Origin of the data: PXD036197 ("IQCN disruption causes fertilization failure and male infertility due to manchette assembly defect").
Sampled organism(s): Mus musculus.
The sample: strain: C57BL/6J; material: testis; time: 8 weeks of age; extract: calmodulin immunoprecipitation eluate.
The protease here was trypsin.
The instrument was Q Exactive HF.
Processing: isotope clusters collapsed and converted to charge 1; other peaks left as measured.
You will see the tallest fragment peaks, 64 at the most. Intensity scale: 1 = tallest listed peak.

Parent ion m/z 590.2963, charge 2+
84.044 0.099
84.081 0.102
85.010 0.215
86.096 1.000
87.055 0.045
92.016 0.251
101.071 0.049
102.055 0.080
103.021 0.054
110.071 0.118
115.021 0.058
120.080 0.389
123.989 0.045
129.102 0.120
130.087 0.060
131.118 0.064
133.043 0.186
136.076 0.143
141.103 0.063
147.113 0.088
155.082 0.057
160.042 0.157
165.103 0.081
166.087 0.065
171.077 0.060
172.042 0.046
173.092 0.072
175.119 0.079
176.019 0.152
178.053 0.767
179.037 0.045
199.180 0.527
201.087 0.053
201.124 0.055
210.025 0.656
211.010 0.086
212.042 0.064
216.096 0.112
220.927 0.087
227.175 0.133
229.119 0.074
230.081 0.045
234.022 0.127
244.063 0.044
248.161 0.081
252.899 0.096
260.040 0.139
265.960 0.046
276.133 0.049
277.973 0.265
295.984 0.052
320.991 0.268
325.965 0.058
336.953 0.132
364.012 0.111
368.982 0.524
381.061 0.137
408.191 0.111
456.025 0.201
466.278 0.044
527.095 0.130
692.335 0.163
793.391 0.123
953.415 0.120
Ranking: {"ILC[+57.0215]TGNLC[+57.0215]TK": "highly likely"}
Modifications: carbamidomethylation on C3 and carbamidomethylation on C8 | Molecular formula: C48H86N14O16S2 | Calculated monoisotopic mass: 1178.5788 Da | Bonds covered: 6 of 9 | Protein: Vacuolar protein sorting-associated protein 29 (Vps29, Q9QZ88) | Residues the ladder does not order: G5-L7
Peaks accounted for: 84.081 = immonium K-NH3; 86.096 = immonium L/I; 87.055 = immonium N; 129.102 = y1-H2O; 130.087 = y1-NH3; 133.043 = immonium C(cam); 147.113 = y1; 199.180 = a2; 227.175 = b2; 248.161 = y2; 408.191 = y3; 692.335 = y6; 793.391 = y7; 953.415 = y8